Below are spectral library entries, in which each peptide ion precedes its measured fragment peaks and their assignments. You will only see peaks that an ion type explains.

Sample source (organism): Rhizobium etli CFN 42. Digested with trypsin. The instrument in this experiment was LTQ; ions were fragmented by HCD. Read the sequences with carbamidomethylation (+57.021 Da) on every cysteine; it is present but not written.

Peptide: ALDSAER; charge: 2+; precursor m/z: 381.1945
112.088 28 immonium R-NH3
157.134 750 a2+
158.093 68 y1-NH3+
159.077 17 int(SA)
175.120 397 y1+
185.129 128 b2+
201.088 23 int(AE)
201.124 21 int(LD-CO)
203.067 15 int(DS)
229.119 30 int(LD)
256.094 53 int(DSA-H2O)
274.105 14 int(DSA)
286.153 47 y2-H2O+
287.137 53 y2-NH3+
304.163 46 y2+
358.171 23 y3-NH3+
375.201 64 y3+
403.148 16 int(DSAE)
444.224 14 y4-H2O+
445.204 17 y4-NH3+
462.233 472 y4+
559.250 85 y5-H2O+
560.238 44 y5-NH3+
577.260 999 y5+
690.345 77 y6+
Estimated confidence: near certain, 99%

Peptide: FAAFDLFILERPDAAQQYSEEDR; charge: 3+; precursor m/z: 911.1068
120.081 535 immonium F
136.077 104 immonium Y
175.120 287 y1+
191.119 497 a2+
219.114 686 b2+
233.166 21 int(LF-CO)
261.160 61 int(LF)
263.104 75 int(FD)
290.151 458 b3+
334.142 136 int(AFD)
376.189 66 int(FDL)
405.180 78 int(AAFD)
419.190 46 y3+
447.224 67 int(AFDL)
523.258 21 int(FDLF)
534.239 39 b5-H2O+
552.247 96 b5+
635.266 68 y5+
637.337 20 a6+
665.333 77 b6+
782.857 178 y13++
798.329 76 y6+
812.400 19 b7+
838.872 37 y14-NH3++
847.377 191 y14++
895.408 47 y15-NH3++
903.921 544 y15++
926.385 73 y7+
951.953 31 y16-NH3++
960.462 712 y16++
1024.995 20 y17-H2O++
1033.997 999 y17++
1054.445 48 y8+
1090.539 601 y18++
1125.482 37 y9+
1139.547 53 y19-NH3++
1148.054 769 y19++
1196.521 261 y10+
1221.586 603 b21++
1248.602 36 y21-NH3++
1257.107 733 y21++
1292.625 152 y22++
1408.603 136 y12+
Estimated confidence: near certain, 99%

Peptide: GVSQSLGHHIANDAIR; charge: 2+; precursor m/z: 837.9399
129.103 45 a2+
157.097 91 b2+
157.108 53 y1-H2O+
175.120 651 y1+
216.099 80 int(SQ)
359.242 549 y3+
459.223 83 b5+
523.780 93 y9++
552.294 90 y10++
588.312 91 y5+
608.833 121 y11++
652.350 93 y12++
659.350 529 y6+
738.389 227 a8+
748.374 73 b8-H2O+
750.891 116 b15++
759.896 576 y14++
766.385 324 b8+
772.433 413 y7+
828.934 527 prec-H2O++
829.435 714 prec-NH3++
892.466 84 y8-NH3+
903.444 247 b9+
909.493 999 y8+
1016.533 271 b10+
1046.548 513 y9+
1087.560 94 b11+
1103.574 892 y10+
1216.663 238 y11+
1217.673 277 y11+ isotope
1303.685 366 y12+
1316.626 309 b13+
1500.741 128 b15+
Estimated confidence: near certain, 99%

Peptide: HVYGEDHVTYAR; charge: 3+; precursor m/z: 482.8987
110.072 977 immonium H
136.077 145 immonium Y
158.093 35 y1-NH3+
175.120 161 y1+
187.072 14 int(GE)
193.098 14 int(YG-CO)
209.141 726 a2+
221.094 42 int(YG)
225.099 29 int(DH-CO)
229.131 63 y2-NH3+
235.145 100 int(VY-CO)
237.136 566 b2+
246.157 65 y2+
253.094 68 int(DH)
263.140 28 int(VY)
265.120 14 int(TY)
302.099 13 int(GED)
320.163 13 int(VYG)
350.136 18 int(YGE)
352.163 18 int(DHV)
373.702 167 y6++
382.189 62 b3-H2O+
392.195 23 y3-NH3+
400.199 37 b3+
409.222 155 y3+
410.674 44 b7-H2O++
419.680 342 b7++
422.213 24 y7-H2O++
431.216 92 y7++
439.159 40 int(GEDH)
457.222 17 b4+
465.165 39 int(YGED)
469.214 42 b8++
476.896 91 prec-H2O+++
486.732 37 y8-H2O++
492.261 18 y4-H2O+
493.243 24 y4-NH3+
495.738 31 y8++
510.269 999 y4+
510.732 26 b9-H2O++
515.241 28 y9-H2O++
519.737 27 b9++
524.249 228 y9++
558.271 17 a5+
586.264 63 b5+
591.327 21 y5-H2O+
596.775 132 y10-H2O++
605.781 599 y10++
609.338 600 y5+
646.309 22 y11-H2O++
655.318 109 y11++
673.296 59 a6+
683.281 28 b6-H2O+
701.292 519 b6+
746.397 142 y6+
810.353 34 a7+
820.339 16 b7-H2O+
838.352 93 b7+
861.425 82 y7+
990.468 23 y8+
1029.478 20 y9-H2O+
1047.490 166 y9+
1210.562 26 y10+
Estimated confidence: near certain, 99%